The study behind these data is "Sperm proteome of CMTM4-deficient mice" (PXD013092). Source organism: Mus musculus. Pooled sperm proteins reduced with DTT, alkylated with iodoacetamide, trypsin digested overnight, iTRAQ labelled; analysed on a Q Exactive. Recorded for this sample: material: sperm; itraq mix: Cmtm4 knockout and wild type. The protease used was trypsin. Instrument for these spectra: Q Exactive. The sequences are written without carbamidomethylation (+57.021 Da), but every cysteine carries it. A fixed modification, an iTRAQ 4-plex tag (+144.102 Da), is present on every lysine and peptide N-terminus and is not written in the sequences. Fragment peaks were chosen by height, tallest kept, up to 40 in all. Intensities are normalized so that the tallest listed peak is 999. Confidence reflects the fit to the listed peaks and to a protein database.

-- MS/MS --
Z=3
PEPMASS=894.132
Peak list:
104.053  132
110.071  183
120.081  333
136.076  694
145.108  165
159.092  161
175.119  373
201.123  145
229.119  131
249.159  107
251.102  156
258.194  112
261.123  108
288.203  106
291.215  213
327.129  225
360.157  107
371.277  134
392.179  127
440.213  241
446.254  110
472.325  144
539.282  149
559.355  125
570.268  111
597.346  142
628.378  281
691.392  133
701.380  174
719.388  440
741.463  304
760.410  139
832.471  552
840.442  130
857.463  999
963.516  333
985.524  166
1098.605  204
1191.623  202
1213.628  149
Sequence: LLTSCIMLDYLDLQPYATHIR
Certainty: 0.99
Modifications: only the fixed ones | Molecular formula: C118[13C]3H194N29[15N]O34S2 | Matched intensity: 74% | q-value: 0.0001 | From protein: Probable isocitrate dehydrogenase [NAD] gamma 2, mitochondrial (Q8BPC6) | Stretches of unproven order: L8-D9, Y10-L11, A17-H19
Ions assigned: 857.463 (y7), 136.076 (Y immonium), 832.471 (b6), 719.388 (b5), 175.119 (y1), 963.516 (b7), 1098.605 (y9), 1191.623 (b9), 110.071 (H immonium), 701.380 (b5-H2O), 985.524 (y8), 145.108 (tag ion), 1213.628 (y10), 201.123 (internal LD-CO), 472.325 (b3), 597.346 (y5), 760.410 (y6), 371.277 (b2), 691.392 (a5), 104.053 (M immonium), 229.119 (internal LD), 840.442 (y7-NH3), 392.179 (internal LDY), 559.355 (b4), 258.194 (b1), 570.268 (internal PYATH), 261.123 (internal PY), 360.157 (internal MLD), 288.203 (y2)